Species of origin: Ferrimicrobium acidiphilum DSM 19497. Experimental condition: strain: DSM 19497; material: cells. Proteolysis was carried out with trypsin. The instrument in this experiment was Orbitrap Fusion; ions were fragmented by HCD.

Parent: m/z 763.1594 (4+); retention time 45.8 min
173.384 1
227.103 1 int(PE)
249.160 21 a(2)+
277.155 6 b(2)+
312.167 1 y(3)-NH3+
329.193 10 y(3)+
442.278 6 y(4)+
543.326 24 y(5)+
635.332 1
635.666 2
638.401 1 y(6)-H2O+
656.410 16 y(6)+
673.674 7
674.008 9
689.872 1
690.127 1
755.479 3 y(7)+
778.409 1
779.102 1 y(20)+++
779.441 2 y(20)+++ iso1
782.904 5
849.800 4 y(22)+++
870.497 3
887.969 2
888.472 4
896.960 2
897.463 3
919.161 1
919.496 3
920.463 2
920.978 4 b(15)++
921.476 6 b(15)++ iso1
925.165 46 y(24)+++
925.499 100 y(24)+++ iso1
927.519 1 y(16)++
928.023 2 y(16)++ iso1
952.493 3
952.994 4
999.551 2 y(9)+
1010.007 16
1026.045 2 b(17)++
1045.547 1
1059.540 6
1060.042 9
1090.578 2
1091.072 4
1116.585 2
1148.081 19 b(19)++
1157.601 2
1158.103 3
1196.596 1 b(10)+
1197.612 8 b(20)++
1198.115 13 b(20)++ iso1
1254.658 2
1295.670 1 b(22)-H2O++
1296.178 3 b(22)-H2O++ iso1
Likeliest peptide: YIPEPDRPLDRPFLMPIEDVLTIPGR (90%)
Elemental formula: C140H221N35O39S
Monoisotopic mass: 3048.6107 Da
Backbone bonds with an ion: 11 of 25